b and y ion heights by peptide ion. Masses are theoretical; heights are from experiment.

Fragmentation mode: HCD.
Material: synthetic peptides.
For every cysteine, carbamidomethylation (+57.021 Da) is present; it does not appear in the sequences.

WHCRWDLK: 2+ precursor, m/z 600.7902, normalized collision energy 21
147.113;16 y1,
260.197;100 y2,
324.146;18 b2,
507.751;17 y7++,
527.737;22 b7++,
877.435;24 y6,
941.384;98 b6,
1054.468;24 b7

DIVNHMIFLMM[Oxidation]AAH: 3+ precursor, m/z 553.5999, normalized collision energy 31
156.077;90 y1,
223.097;2 y4++,
227.114;27 y2,
229.118;39 b2,
288.617;18 y5++,
290.148;4 b5++,
298.151;28 y3,
328.187;2 b3,
345.159;10 y6++,
355.668;4 b6++,
418.693;5 y7++,
445.186;46 y4,
485.744;4 b8++,
576.227;100 y5,
579.289;30 b5,
609.285;26 y10++,
666.307;11 y11++,
681.324;4 b11++,
689.311;40 y6,
710.329;65 b6,
715.841;26 y12++,
716.843;10 b12++,
772.383;14 y13++,
823.413;71 b7,
836.379;40 y7,
949.463;14 y8,
970.482;53 b8,
1080.504;10 y9,
1083.566;10 b9

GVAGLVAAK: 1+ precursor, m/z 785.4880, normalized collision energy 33
147.113;21 y1,
157.097;8 b2,
218.150;22 y2,
228.134;14 b3,
285.156;43 b4,
289.187;85 y3,
388.255;74 y4,
398.240;100 b5,
497.308;42 b6,
501.340;10 y5,
558.361;24 y6,
568.345;31 b7,
629.398;30 y7,
639.382;14 b8

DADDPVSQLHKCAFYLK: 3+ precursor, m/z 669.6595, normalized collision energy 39
147.113;100 y1,
187.071;100 b2,
260.197;47 y2,
302.098;37 b3,
417.125;8 b4,
423.260;16 y3,
533.779;5 y8++,
570.329;8 y4,
641.366;10 y5,
697.866;19 y11++,
747.400;7 y12++,
795.927;13 y13++,
801.396;18 y6,
929.491;18 y7,
1066.550;18 y8,
1179.634;5 y9

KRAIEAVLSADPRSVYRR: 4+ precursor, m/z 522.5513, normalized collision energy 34
175.119;60 y1,
311.851;23 y7+++,
335.206;6 b6++,
384.740;6 b7++,
402.883;4 y10+++,
440.577;7 y11+++,
467.272;100 y7++,
560.305;8 y9++,
577.830;5 b11++,
598.367;11 b5,
603.821;26 y10++,
660.363;28 y11++,
669.404;15 b6,
709.897;4 y12++,
745.415;5 y13++,
768.473;17 b7

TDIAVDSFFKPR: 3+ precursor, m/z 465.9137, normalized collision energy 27
175.119;1 y1,
217.082;35 b2,
272.172;7 y2,
330.166;7 b3,
347.705;1 y5++,
391.221;12 y6++,
400.267;5 y3,
401.203;2 b4,
448.735;16 y7++,
498.269;44 y8++,
533.788;100 y9++,
547.335;8 y4,
590.330;70 y10++,
647.843;20 y11++,
694.404;5 y5,
781.436;7 y6,
896.462;15 y7,
995.531;5 y8,
1066.568;2 y9

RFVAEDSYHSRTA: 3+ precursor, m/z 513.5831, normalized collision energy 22
286.151;83 y5++,
359.680;8 b6++,
367.683;20 y6++,
403.245;9 b3,
411.199;100 y7++,
434.236;69 y4,
468.712;51 y8++,
474.282;13 b4,
553.257;36 b9++,
571.295;81 y5,
596.773;10 b10++,
603.325;24 b5,
718.352;46 b6,
734.358;12 y6,
805.384;41 b7,
968.447;28 b8

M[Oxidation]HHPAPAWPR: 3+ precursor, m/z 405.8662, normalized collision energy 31
175.119;11 y1,
260.110;7 b4++,
272.172;17 y2,
285.102;11 b2,
295.629;10 b5++,
313.674;48 y5++,
422.160;64 b3,
458.251;31 y3,
519.213;4 b4,
529.288;42 y4,
590.250;14 b5,
626.341;100 y5,
697.378;3 y6,
794.431;5 y7

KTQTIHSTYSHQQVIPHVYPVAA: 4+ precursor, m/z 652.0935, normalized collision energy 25
161.092;57 y2,
355.203;4 b6++,
357.213;17 y4,
398.719;2 b7++,
514.255;7 b13+++,
520.277;6 y5,
547.278;6 b14+++,
572.340;3 b5,
619.345;3 y6,
642.820;16 b11++,
663.010;52 b17+++,
696.032;35 b18+++,
706.849;4 b12++,
750.387;81 b19+++,
773.412;5 y14++,
782.738;14 b20+++,
815.761;100 b21+++,
820.413;5 b14++,
826.424;10 y22+++,
839.440;52 b22+++,
853.457;4 y8,
876.955;18 b15++,
905.468;4 y16++,
994.011;6 b17++,
1043.545;8 b18++,
1125.077;6 b19++

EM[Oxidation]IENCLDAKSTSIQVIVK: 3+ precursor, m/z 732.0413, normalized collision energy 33
147.113;67 y1,
246.181;78 y2,
277.085;88 b2,
359.265;57 y3,
390.169;16 b3,
458.334;23 y4,
551.845;17 y10++,
586.392;19 y5,
587.364;19 y11++,
644.877;26 y12++,
699.476;8 y6,
701.419;20 y13++,
781.435;40 y14++,
786.508;33 y7,
838.456;78 y15++,
887.556;40 y8,
902.977;100 y16++,
959.519;63 y17++,
974.588;100 y9,
1102.683;23 y10,
1173.720;21 y11,
1288.747;24 y12

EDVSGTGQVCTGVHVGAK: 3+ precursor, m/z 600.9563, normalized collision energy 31
147.113;38 y1,
245.077;77 b2,
275.171;29 y3,
464.737;26 y9++,
511.299;29 y5,
514.271;21 y10++,
606.811;43 y12++,
667.389;37 y7,
685.846;32 y14++,
729.362;54 y15++,
768.436;60 y8,
774.326;21 b8,
928.467;100 y9,
1027.535;48 y10

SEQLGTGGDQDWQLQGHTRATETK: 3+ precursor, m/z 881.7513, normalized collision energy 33
147.113;11 y1,
217.082;88 b2,
248.160;28 y2,
345.140;100 b3,
458.225;8 b4,
478.251;9 y4,
549.288;7 y5,
621.333;10 y11++,
705.389;16 y6,
778.402;36 y13++,
806.437;20 y7,
835.916;10 y14++,
899.945;16 y15++,
943.496;20 y8,
957.459;8 y16++,
985.969;11 y17++,
1000.517;61 y9,
1014.480;37 y18++,
1065.004;21 y19++,
1093.515;49 y20++,
1128.576;34 y10,
1150.057;12 y21++,
1241.660;48 y11,
1369.718;27 y12,
1555.798;9 y13

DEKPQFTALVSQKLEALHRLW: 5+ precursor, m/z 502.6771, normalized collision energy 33
205.097;23 y1,
245.077;16 b2,
299.645;3 b5++,
306.174;12 y4++,
318.181;16 y2,
362.716;6 y5++,
373.179;11 b6++,
398.235;7 y6++,
423.703;6 b7++,
460.930;21 y11+++,
493.953;30 y12+++,
519.298;12 y8++,
531.647;19 y13+++,
555.326;14 y14+++,
583.346;27 y9++,
589.009;9 y15+++,
598.283;24 b5,
611.341;35 y4,
647.375;14 y10++,
690.891;100 y11++,
713.069;8 y18+++,
724.425;14 y5,
740.425;77 y12++,
745.352;7 b6,
795.462;20 y6,
796.967;31 y13++,
832.486;15 y14++,
883.010;5 y15++,
917.436;4 b8,
924.505;19 y7,
1037.589;13 y8,
1165.684;5 y9